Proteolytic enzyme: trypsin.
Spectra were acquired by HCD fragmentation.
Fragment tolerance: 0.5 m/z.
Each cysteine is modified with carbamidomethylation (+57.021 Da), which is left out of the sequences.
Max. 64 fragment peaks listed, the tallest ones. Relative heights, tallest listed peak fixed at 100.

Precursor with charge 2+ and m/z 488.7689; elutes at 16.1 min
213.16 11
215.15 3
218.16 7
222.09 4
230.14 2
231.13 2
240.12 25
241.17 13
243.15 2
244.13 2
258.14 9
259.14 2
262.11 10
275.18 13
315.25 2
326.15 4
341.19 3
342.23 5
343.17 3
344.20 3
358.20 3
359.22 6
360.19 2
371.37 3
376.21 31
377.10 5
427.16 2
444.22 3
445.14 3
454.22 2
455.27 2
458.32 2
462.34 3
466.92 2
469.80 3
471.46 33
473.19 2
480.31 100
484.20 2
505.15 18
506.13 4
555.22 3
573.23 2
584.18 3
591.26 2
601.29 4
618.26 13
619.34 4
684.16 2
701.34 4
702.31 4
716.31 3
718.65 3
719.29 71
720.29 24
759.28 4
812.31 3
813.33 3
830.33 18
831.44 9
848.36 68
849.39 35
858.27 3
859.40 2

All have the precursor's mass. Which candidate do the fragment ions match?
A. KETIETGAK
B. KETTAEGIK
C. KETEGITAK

Candidate A.

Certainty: 99%
Peak identities:
m/z 218.16: y_2
m/z 230.14: a_2
m/z 240.12: b_2-H2O
m/z 258.14: b_2
m/z 275.18: y_3
m/z 341.19: b_3-H2O
m/z 358.20: y_4-H2O
m/z 376.21: y_4
m/z 377.10: y_4 13C
m/z 444.22: a_4
m/z 454.22: b_4-H2O
m/z 455.27: b_4-NH3
m/z 505.15: y_5
m/z 506.13: y_5 13C
m/z 584.18: b_5-NH3
m/z 618.26: y_6
m/z 619.34: y_6 13C
m/z 701.34: y_7-H2O
m/z 719.29: y_7
m/z 720.29: y_7 13C
m/z 759.28: b_7
m/z 812.31: b_8-H2O
m/z 830.33: b_8
m/z 831.44: b_8 13C
m/z 848.36: y_8
m/z 849.39: y_8 13C